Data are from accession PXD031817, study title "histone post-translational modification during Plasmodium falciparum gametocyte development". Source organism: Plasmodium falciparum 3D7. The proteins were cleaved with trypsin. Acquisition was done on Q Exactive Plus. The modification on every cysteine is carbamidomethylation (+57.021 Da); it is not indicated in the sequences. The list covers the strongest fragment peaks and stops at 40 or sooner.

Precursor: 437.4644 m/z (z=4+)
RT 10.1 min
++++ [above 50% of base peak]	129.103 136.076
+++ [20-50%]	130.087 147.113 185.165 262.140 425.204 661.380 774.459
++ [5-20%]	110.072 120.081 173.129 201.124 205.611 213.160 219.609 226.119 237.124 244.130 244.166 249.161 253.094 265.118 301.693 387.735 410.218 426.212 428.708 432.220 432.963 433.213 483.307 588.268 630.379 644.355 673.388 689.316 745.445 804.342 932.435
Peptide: GKDHTYIKDTYYDK (confident)
Modified residues: none
Chemical formula: C79H115N19O26
Bonds covered: 8 of 13
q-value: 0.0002
Protein: Regulator of chromosome condensation, putative (PF3D7_0711500, C0H4M6)
Protein's organism: Plasmodium falciparum
Observed mass: 1745.828 Da
Peak assignments: y1 147.113; y2 262.140; y3 425.204; y4 588.268; y5 689.316; y6 804.342; y7 932.435; b4++ 219.609; y1-H2O 129.103; y1-NH3 130.087; y2-H2O 244.130; precursor-H2O++++ 432.963; precursor-NH3++++ 433.213; int. TY-CO 237.124; int. DH 253.094; int. TY 265.118; imm. H 110.072; imm. Y 136.076